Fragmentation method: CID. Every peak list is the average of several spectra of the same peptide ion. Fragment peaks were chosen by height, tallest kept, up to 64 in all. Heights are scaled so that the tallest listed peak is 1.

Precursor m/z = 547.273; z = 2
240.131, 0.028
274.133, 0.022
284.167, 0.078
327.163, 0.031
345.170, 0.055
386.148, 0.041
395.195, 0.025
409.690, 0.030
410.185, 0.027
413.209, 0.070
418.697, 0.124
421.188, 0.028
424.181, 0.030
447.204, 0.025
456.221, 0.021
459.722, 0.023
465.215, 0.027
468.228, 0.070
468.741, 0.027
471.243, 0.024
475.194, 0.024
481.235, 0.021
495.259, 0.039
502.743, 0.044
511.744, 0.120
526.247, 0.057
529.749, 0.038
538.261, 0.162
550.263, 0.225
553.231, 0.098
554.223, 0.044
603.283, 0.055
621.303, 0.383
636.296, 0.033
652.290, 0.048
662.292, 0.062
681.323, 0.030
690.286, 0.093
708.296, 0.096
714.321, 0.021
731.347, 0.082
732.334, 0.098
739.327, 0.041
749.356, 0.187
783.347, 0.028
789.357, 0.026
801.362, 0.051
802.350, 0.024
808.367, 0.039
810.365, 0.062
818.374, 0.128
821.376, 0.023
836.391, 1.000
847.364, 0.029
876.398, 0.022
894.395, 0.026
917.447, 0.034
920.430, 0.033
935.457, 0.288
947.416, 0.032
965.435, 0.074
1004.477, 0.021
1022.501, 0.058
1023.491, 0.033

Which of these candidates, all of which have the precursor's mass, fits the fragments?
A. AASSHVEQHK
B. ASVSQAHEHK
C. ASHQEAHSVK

B.

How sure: 0.99
Annotation:
ion	m/z
b3-H2O+	240.131
int(SVS)	274.133
y2+	284.167
b4-H2O+	327.163
b4+	345.170
y3-H2O+	395.195
y7-H2O++	409.690
y7-NH3++	410.185
y3+	413.209
y7++	418.697
int(SQAH)	424.181
y8-NH3++	459.722
b9-H2O++	465.215
y8++	468.228
int(AHEH)	475.194
y9-H2O++	502.743
y9++	511.744
b6-H2O+	526.247
precursor-H2O++	538.261
y4+	550.263
y5-H2O+	603.283
y5+	621.303
b7+	681.323
y6-H2O+	731.347
y6-NH3+	732.334
y6+	749.356
b8+	810.365
y7-H2O+	818.374
y7+	836.391
y8-H2O+	917.447
y8+	935.457
b9+	947.416
y9-H2O+	1004.477
y9+	1022.501
y9+ isotope	1023.491